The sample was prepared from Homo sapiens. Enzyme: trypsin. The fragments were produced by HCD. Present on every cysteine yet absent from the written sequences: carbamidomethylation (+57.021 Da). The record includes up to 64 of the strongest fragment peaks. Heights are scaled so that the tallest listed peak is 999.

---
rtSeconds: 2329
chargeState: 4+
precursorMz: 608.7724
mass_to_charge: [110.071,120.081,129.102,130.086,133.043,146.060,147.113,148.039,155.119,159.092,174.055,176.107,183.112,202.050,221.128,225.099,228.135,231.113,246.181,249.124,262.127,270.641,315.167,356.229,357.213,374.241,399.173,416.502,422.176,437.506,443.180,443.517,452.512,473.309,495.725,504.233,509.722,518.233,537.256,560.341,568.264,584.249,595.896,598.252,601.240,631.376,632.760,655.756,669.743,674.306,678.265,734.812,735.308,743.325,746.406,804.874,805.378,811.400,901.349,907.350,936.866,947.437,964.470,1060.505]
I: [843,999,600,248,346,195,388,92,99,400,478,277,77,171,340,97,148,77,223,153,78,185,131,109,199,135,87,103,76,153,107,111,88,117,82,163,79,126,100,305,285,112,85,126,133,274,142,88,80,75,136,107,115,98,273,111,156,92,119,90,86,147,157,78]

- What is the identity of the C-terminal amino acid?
  Lysine [K].

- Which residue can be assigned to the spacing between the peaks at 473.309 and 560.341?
  The spacing of 87.032 matches serine (S), whose residue mass is 87.032.

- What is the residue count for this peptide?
  20 amino acid residues.

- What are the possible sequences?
  1. KACAHWSGHCCLW[Dioxidation]DASVQVK 90%

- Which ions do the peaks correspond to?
  y1 at 147.113 | y2 at 246.181 | y3 at 374.241 | y4 at 473.309 | y5 at 560.341 | y6 at 631.376 | y7 at 746.406 | y8 at 964.470 | b5 at 568.264 | b9^2+ at 518.233 | b10^2+ at 598.252 | b10^3+ at 399.173 | b11^2+ at 678.265 | b11^3+ at 452.512 | b12^2+ at 734.812 | b14^2+ at 901.349 | b14^3+ at 601.240 | b15^2+ at 936.866 | y1-H2O at 129.102 | y1-NH3 at 130.086 | y3-H2O at 356.229 | y3-NH3 at 357.213 | y8-NH3 at 947.437 | b2-NH3 at 183.112 | b9-NH3^2+ at 509.722 | b11-NH3^2+ at 669.743 | internal VQ at 228.135 | internal SVQ at 315.167 | Imm-H at 110.071 | Imm-C(cam) at 133.043 | Imm-W at 159.092 | b12^2+ M+1 at 735.308

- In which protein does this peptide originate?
  Uromodulin (UMOD, P07911), residues 246 to 265.

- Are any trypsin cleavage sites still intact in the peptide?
  1 skipped, after K1.

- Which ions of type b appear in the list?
  b5, b9, b10, b11, b12, b14 and b15.